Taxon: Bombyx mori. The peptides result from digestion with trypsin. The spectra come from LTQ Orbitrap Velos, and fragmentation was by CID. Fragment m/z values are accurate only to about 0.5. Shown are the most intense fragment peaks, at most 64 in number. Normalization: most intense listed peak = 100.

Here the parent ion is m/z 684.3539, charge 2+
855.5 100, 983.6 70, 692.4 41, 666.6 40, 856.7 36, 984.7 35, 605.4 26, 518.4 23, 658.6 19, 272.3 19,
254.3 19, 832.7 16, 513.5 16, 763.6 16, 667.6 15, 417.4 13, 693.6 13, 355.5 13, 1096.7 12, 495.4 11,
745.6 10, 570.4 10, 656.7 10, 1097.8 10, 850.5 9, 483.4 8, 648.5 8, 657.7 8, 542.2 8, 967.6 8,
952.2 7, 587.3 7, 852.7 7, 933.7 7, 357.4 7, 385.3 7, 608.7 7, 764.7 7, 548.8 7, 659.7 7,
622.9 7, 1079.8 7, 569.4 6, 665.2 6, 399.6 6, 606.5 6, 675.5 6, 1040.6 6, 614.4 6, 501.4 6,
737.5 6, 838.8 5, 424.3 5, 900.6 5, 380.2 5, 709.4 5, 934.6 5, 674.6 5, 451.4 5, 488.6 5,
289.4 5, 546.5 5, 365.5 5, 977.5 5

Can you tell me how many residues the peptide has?
12 residues in total.

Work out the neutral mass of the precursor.
1366.693 Da [(m/z − 1.00728) × 2].

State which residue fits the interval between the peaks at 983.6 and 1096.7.
The difference is 113.1, which corresponds to leucine or isoleucine (L/I), residue mass 113.1.

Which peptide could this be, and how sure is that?
  ASILQYSSTQNR: 99%

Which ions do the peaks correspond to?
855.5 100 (y7+), 983.6 70 (y8+), 692.4 41 (y6+), 666.6 40 (unknown), 856.7 36 (y7+ isotope), 984.7 35 (y8+ isotope), 605.4 26 (y5+), 518.4 23 (y4+), 658.6 19 (b6-H2O+), 272.3 19 (b3+),
254.3 19 (b3-H2O+), 832.7 16 (unknown), 513.5 16 (b5+), 763.6 16 (b7+), 667.6 15 (unknown), 417.4 13 (y3+), 693.6 13 (y6+ isotope), 355.5 13 (unknown), 1096.7 12 (y9+), 495.4 11 (b5-H2O+),
745.6 10 (unknown), 570.4 10 (unknown), 656.7 10 (unknown), 1097.8 10 (y9+ isotope), 850.5 9 (b8+), 483.4 8 (y8-H2O++), 648.5 8 (a6+), 657.7 8 (unknown), 542.2 8 (unknown), 967.6 8 (unknown),
952.2 7 (unknown), 587.3 7 (y5-H2O+), 852.7 7 (unknown), 933.7 7 (b9-H2O+), 357.4 7 (a4+), 385.3 7 (b4+), 608.7 7 (unknown), 764.7 7 (b7+ isotope), 548.8 7 (y9++), 659.7 7 (b6-H2O+ isotope),
622.9 7 (unknown), 1079.8 7 (unknown), 569.4 6 (unknown), 665.2 6 (unknown), 399.6 6 (unknown), 606.5 6 (y5+ isotope), 675.5 6 (unknown), 1040.6 6 (unknown), 614.4 6 (unknown), 501.4 6 (y4-NH3+),
737.5 6 (unknown), 838.8 5 (unknown), 424.3 5 (unknown), 900.6 5 (unknown), 380.2 5 (unknown), 709.4 5 (unknown), 934.6 5 (unknown), 674.6 5 (unknown), 451.4 5 (unknown), 488.6 5 (unknown),
289.4 5 (y2+), 546.5 5 (unknown), 365.5 5 (unknown), 977.5 5 (unknown)

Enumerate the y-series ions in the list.
y2, y3, y4, y5, y6, y7, y8 and y9.

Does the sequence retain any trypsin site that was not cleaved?
Zero missed sites.